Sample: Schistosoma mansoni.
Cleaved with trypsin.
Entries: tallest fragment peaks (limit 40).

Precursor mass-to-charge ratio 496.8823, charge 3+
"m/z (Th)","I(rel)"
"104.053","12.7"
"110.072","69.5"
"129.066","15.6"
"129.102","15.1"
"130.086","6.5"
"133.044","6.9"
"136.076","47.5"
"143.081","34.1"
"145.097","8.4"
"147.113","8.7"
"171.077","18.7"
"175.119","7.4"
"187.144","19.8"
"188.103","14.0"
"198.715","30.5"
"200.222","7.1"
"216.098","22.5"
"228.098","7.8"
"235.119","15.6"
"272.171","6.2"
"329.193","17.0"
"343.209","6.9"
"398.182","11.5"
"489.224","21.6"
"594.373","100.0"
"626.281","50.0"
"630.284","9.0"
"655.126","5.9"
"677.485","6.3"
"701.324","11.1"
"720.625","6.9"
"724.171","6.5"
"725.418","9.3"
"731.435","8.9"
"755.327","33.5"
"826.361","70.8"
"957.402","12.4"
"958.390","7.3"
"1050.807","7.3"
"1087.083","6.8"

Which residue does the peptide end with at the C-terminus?
R, arginine.

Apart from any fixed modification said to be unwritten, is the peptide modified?
Yes. To be listed: carbamidomethylation on C11.

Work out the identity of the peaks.
y1+ +R 175.12; y2+ +P 272.17; y3+ +G 329.19; y4+ +C[Carbamidomethyl] 489.22; y5+ +H 626.28; y6+ +E 755.33; y7+ +A 826.36; y8+ +M 957.40; b2+ +NT 216.10; a2+ 188.10; int. AA 143.08; Imm-M 104.05; Imm-H 110.07; Imm-C(cam) 133.04

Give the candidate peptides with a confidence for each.
NTAASSMAEHC[Carbamidomethyl]GPR
Estimated probability: 0.99
Not ruled out: none close

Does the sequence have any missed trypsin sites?
Missed sites: 0.

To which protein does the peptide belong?
Syntaxin binding protein-1,2,3, putative (A0A3Q0KP16), residues 599 to 612.

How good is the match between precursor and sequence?
The m/z calculates to 496.8821, so the error is +0.4 ppm.